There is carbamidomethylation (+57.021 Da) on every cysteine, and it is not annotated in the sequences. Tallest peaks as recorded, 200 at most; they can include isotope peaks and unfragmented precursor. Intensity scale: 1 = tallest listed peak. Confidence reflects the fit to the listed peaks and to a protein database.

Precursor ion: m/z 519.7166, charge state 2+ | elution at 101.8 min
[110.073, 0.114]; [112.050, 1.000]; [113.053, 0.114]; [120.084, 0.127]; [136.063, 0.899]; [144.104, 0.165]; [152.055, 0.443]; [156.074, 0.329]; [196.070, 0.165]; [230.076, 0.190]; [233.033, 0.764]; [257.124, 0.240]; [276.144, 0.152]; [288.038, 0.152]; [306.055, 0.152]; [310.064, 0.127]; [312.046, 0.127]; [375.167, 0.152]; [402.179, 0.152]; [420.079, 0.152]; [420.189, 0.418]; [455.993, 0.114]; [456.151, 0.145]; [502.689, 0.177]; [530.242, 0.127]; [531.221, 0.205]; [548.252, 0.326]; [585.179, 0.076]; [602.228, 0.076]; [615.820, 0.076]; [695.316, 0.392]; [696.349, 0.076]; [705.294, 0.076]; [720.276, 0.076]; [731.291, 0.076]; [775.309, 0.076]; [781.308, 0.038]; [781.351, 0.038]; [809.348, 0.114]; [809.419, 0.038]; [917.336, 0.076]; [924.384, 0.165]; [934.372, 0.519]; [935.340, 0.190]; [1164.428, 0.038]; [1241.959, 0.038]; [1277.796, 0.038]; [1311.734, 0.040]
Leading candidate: NDNFQYTH, high, 99%
Elemental formula: C45H59N13O16; Calculated monoisotopic mass: 1037.4203 Da; From protein: Oxysterol-binding protein-related protein 3C (ORP3C, Q93Y40); Location: 325-332; Protein's organism: Arabidopsis thaliana; Termini: one end was not made by the enzyme; Order not fixed by the main ion series: none
What each peak is: 110.073 imm. H, 156.074 y_1, 230.076 b_2, 257.124 y_2, 402.179 y_3-H2O, 420.189 y_3, 530.242 y_4-H2O, 531.221 y_4-NH3, 548.252 y_4, 602.228 b_5-NH3, 695.316 y_5, 809.348 y_6, 924.384 y_7

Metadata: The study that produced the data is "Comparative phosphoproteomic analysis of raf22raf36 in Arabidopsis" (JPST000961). This one is from Arabidopsis thaliana. Proteins were cut into peptides with trypsin. Recorded on TripleTOF 5600.